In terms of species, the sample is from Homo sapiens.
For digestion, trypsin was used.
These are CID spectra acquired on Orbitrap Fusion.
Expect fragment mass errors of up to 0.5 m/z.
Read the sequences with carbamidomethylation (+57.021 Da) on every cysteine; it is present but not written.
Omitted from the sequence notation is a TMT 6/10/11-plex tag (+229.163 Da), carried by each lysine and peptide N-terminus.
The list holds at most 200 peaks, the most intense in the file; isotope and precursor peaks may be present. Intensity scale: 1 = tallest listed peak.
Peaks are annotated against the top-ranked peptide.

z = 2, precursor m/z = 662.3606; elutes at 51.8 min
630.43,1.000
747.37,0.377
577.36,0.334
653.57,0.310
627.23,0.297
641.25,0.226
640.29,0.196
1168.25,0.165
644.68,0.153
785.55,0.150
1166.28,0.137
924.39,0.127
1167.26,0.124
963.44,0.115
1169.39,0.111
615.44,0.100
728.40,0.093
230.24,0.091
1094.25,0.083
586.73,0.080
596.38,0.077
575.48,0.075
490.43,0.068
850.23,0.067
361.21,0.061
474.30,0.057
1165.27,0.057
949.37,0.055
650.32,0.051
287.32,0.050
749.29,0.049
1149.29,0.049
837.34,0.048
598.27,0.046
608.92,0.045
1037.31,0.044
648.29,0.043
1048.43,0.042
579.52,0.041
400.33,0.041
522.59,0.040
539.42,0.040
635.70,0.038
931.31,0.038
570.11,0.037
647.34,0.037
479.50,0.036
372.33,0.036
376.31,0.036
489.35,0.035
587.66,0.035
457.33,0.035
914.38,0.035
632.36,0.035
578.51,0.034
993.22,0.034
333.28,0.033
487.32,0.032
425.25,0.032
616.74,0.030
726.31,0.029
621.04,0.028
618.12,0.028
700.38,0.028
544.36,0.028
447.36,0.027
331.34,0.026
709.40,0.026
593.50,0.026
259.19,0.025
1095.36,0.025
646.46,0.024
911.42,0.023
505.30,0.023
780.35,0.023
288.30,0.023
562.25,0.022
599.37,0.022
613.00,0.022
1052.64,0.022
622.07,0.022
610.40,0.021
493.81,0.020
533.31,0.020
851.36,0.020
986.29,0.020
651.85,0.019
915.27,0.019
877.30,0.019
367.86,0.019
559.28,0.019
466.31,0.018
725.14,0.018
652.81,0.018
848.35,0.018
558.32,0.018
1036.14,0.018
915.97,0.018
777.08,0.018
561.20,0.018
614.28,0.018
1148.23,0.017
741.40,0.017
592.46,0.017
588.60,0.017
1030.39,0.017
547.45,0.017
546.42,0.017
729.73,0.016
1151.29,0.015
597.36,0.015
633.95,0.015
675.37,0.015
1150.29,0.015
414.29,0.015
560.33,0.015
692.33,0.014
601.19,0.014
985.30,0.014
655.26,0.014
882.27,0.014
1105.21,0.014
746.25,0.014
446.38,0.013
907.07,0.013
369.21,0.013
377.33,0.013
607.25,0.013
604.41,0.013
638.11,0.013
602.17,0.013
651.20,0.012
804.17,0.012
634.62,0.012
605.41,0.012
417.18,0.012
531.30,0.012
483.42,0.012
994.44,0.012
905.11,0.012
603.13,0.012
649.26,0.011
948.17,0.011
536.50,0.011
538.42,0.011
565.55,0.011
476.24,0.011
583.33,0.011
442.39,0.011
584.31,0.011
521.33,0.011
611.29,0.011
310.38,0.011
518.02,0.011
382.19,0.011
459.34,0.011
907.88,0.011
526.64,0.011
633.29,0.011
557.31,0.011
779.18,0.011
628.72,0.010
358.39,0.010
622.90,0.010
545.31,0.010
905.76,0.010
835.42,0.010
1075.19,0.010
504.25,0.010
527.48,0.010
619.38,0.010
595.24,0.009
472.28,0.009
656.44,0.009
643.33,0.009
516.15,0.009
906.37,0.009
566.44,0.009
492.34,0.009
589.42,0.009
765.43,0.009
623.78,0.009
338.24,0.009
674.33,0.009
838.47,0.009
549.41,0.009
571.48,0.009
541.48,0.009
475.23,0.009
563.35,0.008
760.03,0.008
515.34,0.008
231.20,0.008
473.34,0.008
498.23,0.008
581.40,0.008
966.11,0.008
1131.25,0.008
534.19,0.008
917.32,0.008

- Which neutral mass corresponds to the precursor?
  Subtract 1.00728 from the m/z and multiply the result by 2: 1322.707 Da.

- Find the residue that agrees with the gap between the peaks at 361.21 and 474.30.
  The match is leucine or isoleucine (L/I): gap 113.09, residue mass 113.08.

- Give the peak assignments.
  * 259.19 = y(2)-17
* 333.28 = a(1)
* 361.21 = b(1)
* 474.30 = b(2)
* 475.23 = b(2) isotope
* 575.48 = b(3)
* 577.36 = y(5)
* 578.51 = y(5) isotope
* 632.36 = b(4)
* 633.29 = b(4) isotope
* 653.57 = p-18^2+
* 747.37 = b(5)
* 749.29 = y(7)
* 949.37 = b(7)
* 963.44 = y(9)
* 1048.43 = b(8)

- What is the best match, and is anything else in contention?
    MLTGDTTVTR, near certain, 99%